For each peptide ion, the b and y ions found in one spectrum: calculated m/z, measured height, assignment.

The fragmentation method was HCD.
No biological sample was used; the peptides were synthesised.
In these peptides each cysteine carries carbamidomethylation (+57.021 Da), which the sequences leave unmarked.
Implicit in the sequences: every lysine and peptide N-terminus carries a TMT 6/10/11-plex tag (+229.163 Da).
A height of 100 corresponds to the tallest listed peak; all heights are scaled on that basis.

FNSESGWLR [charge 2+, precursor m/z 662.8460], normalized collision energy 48
(175.12 | 100) y1
(288.20 | 11) y2
(377.24 | 26) b1
(474.28 | 2) y3
(491.28 | 22) b2
(531.30 | 5) y4
(578.31 | 15) b3
(618.34 | 13) y5
(707.36 | 18) b4
(747.38 | 1) y6
(794.39 | 12) b5
(834.41 | 4) y7
(851.41 | 14) b6
(948.45 | 2) y8

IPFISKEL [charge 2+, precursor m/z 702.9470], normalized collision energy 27
(343.25 | 100) b1
(531.82 | 8) y7++
(572.88 | 3) b6++
(587.38 | 1) b3
(618.40 | 1) y3
(637.40 | 8) b7++
(700.46 | 2) b4
(705.43 | 4) y4
(818.52 | 2) y5
(1062.64 | 43) y7

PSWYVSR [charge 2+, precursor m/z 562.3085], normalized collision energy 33
(175.12 | 100) y1
(262.15 | 8) y2
(361.22 | 3) y3
(414.26 | 10) b2
(524.28 | 6) y4
(600.33 | 18) b3
(710.36 | 4) y5
(763.40 | 24) b4
(797.39 | 5) y6
(862.47 | 17) b5
(949.50 | 13) b6

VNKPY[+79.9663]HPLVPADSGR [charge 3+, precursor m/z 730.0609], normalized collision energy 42
(175.12 | 37) y1
(232.14 | 5) y2
(301.65 | 4) y6++
(319.17 | 100) y3
(329.24 | 17) b1
(400.77 | 20) b3++
(434.20 | 5) y4
(443.28 | 13) b2
(505.24 | 5) y5
(570.81 | 10) b5++
(602.29 | 66) y6
(639.34 | 38) b6++
(687.87 | 4) b7++
(701.36 | 25) y7
(744.41 | 8) b8++
(793.95 | 4) b9++
(800.54 | 10) b3
(814.44 | 8) y8
(911.49 | 57) y9
(1048.55 | 5) y10
(1277.68 | 2) b6
(1388.64 | 5) y12

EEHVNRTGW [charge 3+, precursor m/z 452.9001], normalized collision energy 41
(205.10 | 7) y1
(262.12 | 5) y2
(313.16 | 13) b3++
(359.21 | 51) b1
(363.17 | 2) y3
(419.72 | 3) b5++
(435.22 | 2) y7++
(488.26 | 100) b2
(497.77 | 1) b6++
(519.27 | 5) y4
(625.31 | 24) b3
(633.31 | 35) y5
(724.38 | 2) b4
(732.38 | 24) y6
(838.43 | 1) b5
(869.44 | 2) y7

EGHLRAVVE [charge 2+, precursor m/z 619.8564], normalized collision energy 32
(247.13 | 12) y2
(359.21 | 20) b1
(411.74 | 41) b5++
(412.24 | 15) y7++
(416.23 | 9) b2
(447.26 | 15) b6++
(496.80 | 84) b7++
(546.33 | 100) b8++
(553.29 | 21) b3
(573.34 | 12) y5
(666.38 | 12) b4
(686.42 | 8) y6
(823.48 | 8) y7
(880.50 | 61) y8
(992.58 | 9) b7

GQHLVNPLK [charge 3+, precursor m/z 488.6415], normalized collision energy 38
(276.66 | 94) b3++
(287.19 | 3) b1
(293.71 | 12) y3++
(333.20 | 36) b4++
(376.28 | 49) y1
(382.73 | 7) b5++
(415.25 | 51) b2
(439.76 | 8) b6++
(488.28 | 2) b7++
(489.36 | 25) y2
(552.31 | 100) b3
(586.41 | 62) y3
(665.39 | 12) b4
(700.46 | 26) y4
(764.46 | 3) b5
(799.52 | 7) y5
(878.50 | 3) b6

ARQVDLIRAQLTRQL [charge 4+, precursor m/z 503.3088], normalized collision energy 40
(132.10 | 21) y1
(229.16 | 22) b2++
(260.16 | 3) y2
(293.19 | 4) b3++
(301.21 | 10) b1
(342.72 | 1) b4++
(394.58 | 10) b8+++
(400.23 | 100) b5++
(416.26 | 3) y3
(456.78 | 40) b6++
(460.95 | 15) b10+++
(493.30 | 12) y8++
(498.64 | 4) b11+++
(513.32 | 44) b7++
(517.31 | 29) y4
(532.32 | 11) b12+++
(549.84 | 35) y9++
(570.68 | 5) y14+++
(584.36 | 12) b13+++
(606.38 | 32) y10++
(626.89 | 7) b9++
(630.39 | 13) y5
(663.90 | 24) y11++
(684.44 | 2) b4
(690.92 | 4) b10++
(713.43 | 8) y12++
(758.45 | 7) y6
(777.46 | 5) y13++
(797.98 | 3) b12++
(799.46 | 4) b5
(829.49 | 8) y7
(912.55 | 3) b6

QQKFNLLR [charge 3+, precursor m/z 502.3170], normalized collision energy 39
(120.08 | 18) imm. F
(175.12 | 86) y1
(288.20 | 5) y2
(358.23 | 15) b1
(401.29 | 15) y3
(422.28 | 35) b3++
(486.29 | 4) b2
(495.81 | 18) b4++
(510.33 | 4) y6++
(515.33 | 4) y4
(552.83 | 100) b5++
(574.36 | 13) y7++
(609.37 | 41) b6++
(662.40 | 7) y5
(665.92 | 25) b7++